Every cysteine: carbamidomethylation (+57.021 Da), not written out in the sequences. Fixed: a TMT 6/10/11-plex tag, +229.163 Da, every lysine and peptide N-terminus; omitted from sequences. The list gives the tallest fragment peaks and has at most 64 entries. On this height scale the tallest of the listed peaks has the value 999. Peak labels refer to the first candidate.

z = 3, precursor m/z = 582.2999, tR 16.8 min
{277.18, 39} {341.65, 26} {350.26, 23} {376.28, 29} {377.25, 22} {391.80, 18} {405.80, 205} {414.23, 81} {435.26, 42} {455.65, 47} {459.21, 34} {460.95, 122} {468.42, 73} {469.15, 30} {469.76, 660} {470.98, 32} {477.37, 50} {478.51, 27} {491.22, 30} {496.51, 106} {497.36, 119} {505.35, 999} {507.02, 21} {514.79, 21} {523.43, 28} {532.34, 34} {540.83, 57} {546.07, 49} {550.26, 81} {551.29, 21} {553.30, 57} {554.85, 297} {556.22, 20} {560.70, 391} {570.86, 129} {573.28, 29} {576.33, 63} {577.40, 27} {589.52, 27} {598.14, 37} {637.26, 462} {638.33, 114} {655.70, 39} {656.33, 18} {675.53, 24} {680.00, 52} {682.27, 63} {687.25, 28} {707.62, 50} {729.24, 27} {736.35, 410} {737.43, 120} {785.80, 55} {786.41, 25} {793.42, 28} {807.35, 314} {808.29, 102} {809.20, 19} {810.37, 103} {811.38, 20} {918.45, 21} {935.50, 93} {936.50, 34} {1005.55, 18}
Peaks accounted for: y3 435.26; y4 550.26; y5 637.26; y6 736.35; y7 807.35; y8 935.50; b3 553.30; b4 682.27; b4^2 341.65; b5 810.37; b5^2 405.80; b6^2 469.76; b7^2 505.35; b8^2 554.85; y8-17 918.45; b6-18^2 460.95; b7-18^2 or b7-17^2 496.51; y4+i 551.29; y5+i 638.33; y6+i 737.43; y7+i 808.29; b5+i 811.38; y8+i 936.50
Possible peptides: {"HADEQQAVSDFIR": "99%"}
Modifications: only the fixed ones
Formula: C72[13C]4H118N21[15N]O25
Mass error: +2.0 ppm
Matched intensity: 69%
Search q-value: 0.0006
Protein's organism: Escherichia coli
Neutral mass: 1743.878 Da

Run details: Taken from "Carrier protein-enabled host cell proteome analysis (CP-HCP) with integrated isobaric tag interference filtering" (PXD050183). The analysed material came from Escherichia coli. The sample: strain: DH5-alpha; material: cell lysate digest; medium: LB broth. The sample was digested using trypsin. Mass spectrometer Orbitrap Fusion, fragmentation CID. The fragment scans are low resolution (about ±0.5 m/z).